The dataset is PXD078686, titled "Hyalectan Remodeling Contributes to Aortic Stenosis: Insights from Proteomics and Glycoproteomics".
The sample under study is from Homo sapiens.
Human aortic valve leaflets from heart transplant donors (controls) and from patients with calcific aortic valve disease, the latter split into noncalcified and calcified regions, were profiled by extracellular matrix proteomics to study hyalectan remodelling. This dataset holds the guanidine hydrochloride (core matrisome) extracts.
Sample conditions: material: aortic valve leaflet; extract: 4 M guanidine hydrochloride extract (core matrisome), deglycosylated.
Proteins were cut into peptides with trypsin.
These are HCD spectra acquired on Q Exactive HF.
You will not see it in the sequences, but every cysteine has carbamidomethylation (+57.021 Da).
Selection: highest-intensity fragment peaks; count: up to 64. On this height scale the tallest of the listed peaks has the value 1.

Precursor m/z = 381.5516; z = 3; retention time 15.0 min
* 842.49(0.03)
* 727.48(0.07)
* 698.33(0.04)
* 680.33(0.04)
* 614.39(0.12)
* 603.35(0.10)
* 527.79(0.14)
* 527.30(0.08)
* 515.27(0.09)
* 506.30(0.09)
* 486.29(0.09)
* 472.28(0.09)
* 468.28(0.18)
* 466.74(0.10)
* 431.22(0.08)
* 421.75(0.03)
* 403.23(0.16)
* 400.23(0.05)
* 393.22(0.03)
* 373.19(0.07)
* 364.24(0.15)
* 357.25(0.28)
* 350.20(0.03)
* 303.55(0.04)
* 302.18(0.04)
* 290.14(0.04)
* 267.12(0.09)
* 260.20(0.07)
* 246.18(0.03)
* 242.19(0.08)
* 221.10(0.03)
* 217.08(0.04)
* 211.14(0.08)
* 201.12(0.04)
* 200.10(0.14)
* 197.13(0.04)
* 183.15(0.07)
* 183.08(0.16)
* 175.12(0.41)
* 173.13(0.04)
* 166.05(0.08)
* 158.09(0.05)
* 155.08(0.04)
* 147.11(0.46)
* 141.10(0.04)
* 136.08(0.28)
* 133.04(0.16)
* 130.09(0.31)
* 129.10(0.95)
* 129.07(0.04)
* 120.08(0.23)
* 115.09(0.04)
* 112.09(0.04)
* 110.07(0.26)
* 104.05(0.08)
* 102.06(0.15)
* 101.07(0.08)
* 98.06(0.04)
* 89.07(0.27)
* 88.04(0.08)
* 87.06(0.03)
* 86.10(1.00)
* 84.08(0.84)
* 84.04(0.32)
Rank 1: AQTDLKEPLK
Certainty: 99%
Other contenders: none
Mods: none
Chemical formula: C50H87N13O17
Backbone bonds with an ion: 8 of 9
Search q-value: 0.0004
Organism: Homo sapiens
Measured neutral mass: 1141.633 Da
Cleavage: one end was not made by the enzyme
Order not fixed by the main ion series: A1-Q2
Peaks accounted for: 86.10 = Imm-L/I | 129.10 = y1-H2O | 84.08 = Imm-K-NH3 | 147.11 = y1 | 84.04 = Imm-E-H2O | 130.09 = y1-NH3 | 357.25 = y3 | 468.28 = y4-H2O | 183.08 = b2-NH3 | 364.24 = y6(2+) | 102.06 = Imm-E | 527.79 = y9-NH3(2+) | 200.10 = b2 | 614.39 = y5 | 472.28 = y8(2+) | 486.29 = y4 | 101.07 = Imm-Q | 527.30 = y9-H2O(2+) | 242.19 = y2-H2O | 88.04 = Imm-D | 727.48 = y6 | 260.20 = y2 | 421.75 = y7(2+) | 842.49 = y7